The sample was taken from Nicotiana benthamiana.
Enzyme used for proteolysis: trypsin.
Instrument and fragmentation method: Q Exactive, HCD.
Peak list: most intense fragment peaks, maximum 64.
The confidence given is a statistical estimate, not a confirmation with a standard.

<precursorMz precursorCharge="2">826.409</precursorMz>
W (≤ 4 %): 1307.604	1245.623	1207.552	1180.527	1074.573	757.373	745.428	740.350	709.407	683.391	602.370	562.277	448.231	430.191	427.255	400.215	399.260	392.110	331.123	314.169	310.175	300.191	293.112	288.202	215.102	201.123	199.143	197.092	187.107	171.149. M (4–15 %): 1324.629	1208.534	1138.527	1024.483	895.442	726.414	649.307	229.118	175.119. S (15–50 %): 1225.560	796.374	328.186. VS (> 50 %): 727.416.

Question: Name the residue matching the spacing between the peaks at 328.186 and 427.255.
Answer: Here the gap is 99.069, a match for valine (V) with its residue mass of 99.068.

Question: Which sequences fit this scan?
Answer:
- LDVVSNEVFSNC[+57.0215]LR (confidence 99%)

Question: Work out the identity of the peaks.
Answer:
ion	m/z
int(VV-CO)	171.149
y1	175.119
int(VS)	187.107
int(VV)	199.143
a2	201.123
int(DV)	215.102
b2	229.118
y2	288.202
a3	300.191
b3-H2O	310.175
int(DVV)	314.169
b3	328.186
int(SNE)	331.123
a4	399.260
int(VVSN)	400.215
b4	427.255
int(VSNE)	430.191
y3	448.231
y4	562.277
y5	649.307
b7-NH3	740.350
b7	757.373
y6	796.374
y7	895.442
y8	1024.483
y9	1138.527
y10-H2O	1207.552
y10-NH3	1208.534
y10	1225.560
y11-NH3	1307.604
y11	1324.629